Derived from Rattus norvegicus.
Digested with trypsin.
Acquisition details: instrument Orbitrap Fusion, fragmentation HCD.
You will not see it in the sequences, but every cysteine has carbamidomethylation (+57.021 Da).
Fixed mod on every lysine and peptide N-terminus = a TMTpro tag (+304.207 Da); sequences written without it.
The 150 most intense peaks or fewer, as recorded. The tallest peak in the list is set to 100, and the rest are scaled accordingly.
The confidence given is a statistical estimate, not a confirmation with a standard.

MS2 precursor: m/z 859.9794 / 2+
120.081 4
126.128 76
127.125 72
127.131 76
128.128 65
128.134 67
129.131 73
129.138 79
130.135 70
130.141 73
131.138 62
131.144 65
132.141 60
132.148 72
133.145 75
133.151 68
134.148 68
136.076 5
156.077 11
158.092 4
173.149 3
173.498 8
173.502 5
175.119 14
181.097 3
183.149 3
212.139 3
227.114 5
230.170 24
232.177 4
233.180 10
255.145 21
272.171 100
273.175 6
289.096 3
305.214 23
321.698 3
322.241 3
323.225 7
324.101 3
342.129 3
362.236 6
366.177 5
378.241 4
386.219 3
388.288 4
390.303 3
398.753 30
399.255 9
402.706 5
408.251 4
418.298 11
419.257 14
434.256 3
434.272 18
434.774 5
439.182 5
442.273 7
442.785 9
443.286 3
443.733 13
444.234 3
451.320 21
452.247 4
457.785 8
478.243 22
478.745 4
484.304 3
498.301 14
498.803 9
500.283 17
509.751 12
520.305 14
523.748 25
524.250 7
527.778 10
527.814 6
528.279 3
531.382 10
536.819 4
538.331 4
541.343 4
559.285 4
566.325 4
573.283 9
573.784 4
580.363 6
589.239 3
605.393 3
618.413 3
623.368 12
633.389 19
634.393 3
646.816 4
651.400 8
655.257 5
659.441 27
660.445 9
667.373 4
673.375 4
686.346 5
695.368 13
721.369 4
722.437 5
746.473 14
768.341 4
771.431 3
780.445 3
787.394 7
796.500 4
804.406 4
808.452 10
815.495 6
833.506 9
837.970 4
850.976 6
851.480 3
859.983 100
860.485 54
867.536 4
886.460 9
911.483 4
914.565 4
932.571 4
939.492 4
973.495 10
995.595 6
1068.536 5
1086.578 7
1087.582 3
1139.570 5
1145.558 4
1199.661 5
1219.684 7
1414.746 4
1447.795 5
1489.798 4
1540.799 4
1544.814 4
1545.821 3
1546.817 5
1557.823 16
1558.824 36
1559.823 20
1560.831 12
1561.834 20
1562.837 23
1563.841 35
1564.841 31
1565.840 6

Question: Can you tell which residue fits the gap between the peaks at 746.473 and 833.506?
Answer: They sit 87.033 apart, and that matches serine (S) (residue mass 87.032).

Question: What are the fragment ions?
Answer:
126.128	reporter
127.125	reporter
127.131	reporter
128.128	reporter
128.134	reporter
129.131	reporter
129.138	reporter
130.135	reporter
130.141	reporter
131.138	reporter
131.144	reporter
132.141	reporter
132.148	reporter
133.145	reporter
133.151	reporter
134.148	reporter
158.092	y1-NH3
175.119	y1
255.145	y2-NH3
272.171	y2
273.175	y2 13C
305.214	whole tag
362.236	b1
419.257	b2
443.733	y8++
444.234	y8++ 13C
478.243	y9-H2O++
478.745	y9-H2O++ 13C
500.283	y4
520.305	b3
605.393	a4
633.389	b4
634.393	b4 13C
686.346	y6
746.473	b5
787.394	y7
815.495	b6-H2O
833.506	b6
850.976	precursor-H2O++
851.480	precursor-H2O++ 13C
859.983	precursor++
860.485	precursor++ 13C
886.460	y8
914.565	b7-H2O
932.571	b7
973.495	y9
1086.578	y10
1087.582	y10 13C
1199.661	y11
1219.684	b10
1447.795	b12

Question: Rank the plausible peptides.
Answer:
- GGTLLSVTGEVEPR - 99%

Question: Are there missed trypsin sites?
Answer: No, none.

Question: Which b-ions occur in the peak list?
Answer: b1, b2, b3, b4, b5, b6, b7, b10 and b12.

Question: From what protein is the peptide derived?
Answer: Cleavage stimulation factor subunit 2, tau variant (Cstf2t, A0ABK0L6W5), residues 350 to 363.

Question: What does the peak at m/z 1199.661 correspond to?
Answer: m/z 1199.661 = y11; the last 11 residues (LLSVTGEVEPR), charge 1+.